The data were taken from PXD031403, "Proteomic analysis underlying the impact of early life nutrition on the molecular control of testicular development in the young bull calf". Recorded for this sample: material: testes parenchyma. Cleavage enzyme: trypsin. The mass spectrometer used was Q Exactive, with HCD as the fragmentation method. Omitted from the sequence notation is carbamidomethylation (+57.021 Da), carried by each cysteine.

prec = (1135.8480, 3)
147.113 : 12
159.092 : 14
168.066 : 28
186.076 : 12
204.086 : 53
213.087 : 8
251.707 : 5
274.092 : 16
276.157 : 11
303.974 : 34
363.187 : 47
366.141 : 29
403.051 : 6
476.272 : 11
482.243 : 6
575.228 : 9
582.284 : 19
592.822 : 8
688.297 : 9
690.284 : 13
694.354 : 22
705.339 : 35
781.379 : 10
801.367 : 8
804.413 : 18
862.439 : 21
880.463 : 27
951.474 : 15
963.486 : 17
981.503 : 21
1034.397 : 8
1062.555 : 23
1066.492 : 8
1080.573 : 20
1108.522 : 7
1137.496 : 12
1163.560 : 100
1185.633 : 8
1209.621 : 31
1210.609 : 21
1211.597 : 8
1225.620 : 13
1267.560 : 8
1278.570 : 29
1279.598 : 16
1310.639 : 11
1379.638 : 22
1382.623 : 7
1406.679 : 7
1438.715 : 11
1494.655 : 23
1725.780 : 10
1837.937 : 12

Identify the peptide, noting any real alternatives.
SVVGHDVSVTVETQGDDWDTDPDFVNDISEK
Probability correct: 99%

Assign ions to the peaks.
147.113 is y1 | 159.092 is imm. W | 213.087 is internal DP | 276.157 is y2 | 363.187 is y3 | 476.272 is y4 | 482.243 is b10-H2O++ | 582.284 is y10++ | 688.297 is internal PDFVND | 694.354 is b7 | 705.339 is y6 | 781.379 is b8 | 804.413 is y7 | 862.439 is b9-H2O | 880.463 is b9 | 951.474 is y8 | 963.486 is b10-H2O | 981.503 is b10 | 1062.555 is b11-H2O | 1066.492 is y9 | 1080.573 is b11 | 1163.560 is y10 | 1209.621 is b12 | 1278.570 is y11 | 1310.639 is b13 | 1379.638 is y12 | 1438.715 is b14 | 1494.655 is y13 | 1725.780 is b17

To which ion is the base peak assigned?
The ion at m/z 1163.560 is y10, corresponding to the last 10 residues (PDFVNDISEK), charge 1+.

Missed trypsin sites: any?
Count: 0.

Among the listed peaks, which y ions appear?
y1, y2, y3, y4, y6, y7, y8, y9, y10, y11, y12 and y13.